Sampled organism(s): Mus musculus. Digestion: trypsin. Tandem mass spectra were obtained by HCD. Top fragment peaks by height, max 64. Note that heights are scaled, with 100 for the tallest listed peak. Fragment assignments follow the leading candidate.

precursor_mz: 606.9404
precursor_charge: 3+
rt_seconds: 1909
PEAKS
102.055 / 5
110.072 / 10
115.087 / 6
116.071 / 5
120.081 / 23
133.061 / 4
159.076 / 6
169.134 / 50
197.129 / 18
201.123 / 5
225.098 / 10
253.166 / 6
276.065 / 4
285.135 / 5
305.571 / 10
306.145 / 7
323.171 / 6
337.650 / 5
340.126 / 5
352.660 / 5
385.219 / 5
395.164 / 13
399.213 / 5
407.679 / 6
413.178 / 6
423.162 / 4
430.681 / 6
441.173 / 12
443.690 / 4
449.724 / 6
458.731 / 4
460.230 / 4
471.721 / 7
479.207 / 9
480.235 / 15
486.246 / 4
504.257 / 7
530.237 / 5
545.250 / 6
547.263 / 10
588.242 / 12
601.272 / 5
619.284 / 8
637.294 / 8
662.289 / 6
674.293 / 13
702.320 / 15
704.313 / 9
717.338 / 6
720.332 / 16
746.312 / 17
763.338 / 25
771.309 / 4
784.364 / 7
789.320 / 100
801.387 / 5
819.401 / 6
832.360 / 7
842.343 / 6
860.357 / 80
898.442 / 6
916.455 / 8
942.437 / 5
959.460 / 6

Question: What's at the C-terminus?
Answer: R, arginine.

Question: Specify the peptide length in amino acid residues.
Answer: Length: 15 residues.

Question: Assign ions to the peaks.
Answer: y2 (323.171); y3 (460.230); y4 (547.263); y5 (662.289); y6 (763.338); y8 (959.460); y8++ (480.235); b3 (385.219); b4 (545.250); b5 (674.293); b5++ (337.650); b6 (789.320); b6++ (395.164); b7 (860.357); b7++ (430.681); b8++ (479.207); y1-NH3 (159.076); y2-NH3 (306.145); y4-NH3 (530.237); y6-NH3 (746.312); y8-NH3 (942.437); y8-NH3++ (471.721); b2-NH3 (253.166); b6-H2O (771.309); b7-H2O (842.343); a7 (832.360); int(PV-CO) (169.134); int(PV) (197.129); int(VT) (201.123); int(SH) (225.098); int(DC[+57.0215]) (276.065); int(HF) (285.135); int(DSH) (340.126); int(TDSH) (441.173); int(PVTDSH) (637.294); imm(E) (102.055); imm(H) (110.072); imm(F) (120.081)

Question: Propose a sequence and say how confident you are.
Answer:
#1 LRDC[+57.0215]EDAPVTDSHFR[+0.9840]	90%

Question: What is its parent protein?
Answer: Cartilage intermediate layer protein 2 (Cilp2, D3Z7H8), residues 890 to 904.

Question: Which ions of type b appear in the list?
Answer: b3, b4, b5, b6, b7 and b8.

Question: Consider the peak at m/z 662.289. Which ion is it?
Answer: The ion y5 gives the peak at m/z 662.289; it corresponds to the last 5 residues (DSHFR), charge 1+.